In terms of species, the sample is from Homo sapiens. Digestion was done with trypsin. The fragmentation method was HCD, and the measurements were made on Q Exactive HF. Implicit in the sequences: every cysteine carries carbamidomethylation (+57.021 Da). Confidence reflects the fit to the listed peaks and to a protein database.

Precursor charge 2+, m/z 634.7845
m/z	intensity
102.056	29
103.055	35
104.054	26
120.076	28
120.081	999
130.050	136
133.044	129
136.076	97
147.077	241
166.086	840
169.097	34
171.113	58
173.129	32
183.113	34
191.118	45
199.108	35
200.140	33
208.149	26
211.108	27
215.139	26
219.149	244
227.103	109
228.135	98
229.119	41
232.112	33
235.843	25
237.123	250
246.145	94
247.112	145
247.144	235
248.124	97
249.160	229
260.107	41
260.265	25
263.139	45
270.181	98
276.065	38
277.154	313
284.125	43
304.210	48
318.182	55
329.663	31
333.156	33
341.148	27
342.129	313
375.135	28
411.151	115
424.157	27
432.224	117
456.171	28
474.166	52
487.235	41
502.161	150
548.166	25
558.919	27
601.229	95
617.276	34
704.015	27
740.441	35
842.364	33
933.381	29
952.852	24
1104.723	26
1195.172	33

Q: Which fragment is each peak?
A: {"y(1)": 166.09, "y(2)": 237.12, "b(2)": 247.14, "b(3)": 318.18, "b(4)": 432.22, "b(8)": 933.38, "a(2)": 219.15, "VA internal": 171.11, "PE-CO internal": 199.11, "PE internal": 227.10, "CV-CO internal": 232.11, "CV internal": 260.11, "DC internal": 276.07, "FAN internal": 333.16, "NPE internal": 341.15, "PED internal": 342.13, "DCV internal": 375.14, "NPED internal": 456.17, "PEDC internal": 502.16, "PEDCV internal": 601.23, "E immonium": 102.06, "F immonium": 120.08, "C(cam) immonium": 133.04}

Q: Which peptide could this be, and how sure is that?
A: VFANPEDCVAF (prob. 0.99)

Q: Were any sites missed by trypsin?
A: There are none.

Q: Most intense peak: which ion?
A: Ion: F immonium. m/z: 120.081. Corresponds to the immonium ion of phenylalanine.

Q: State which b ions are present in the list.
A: b2, b3, b4 and b8.

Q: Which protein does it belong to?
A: Microsomal glutathione S-transferase 1 (MGST1, P10620), residues 43 to 53.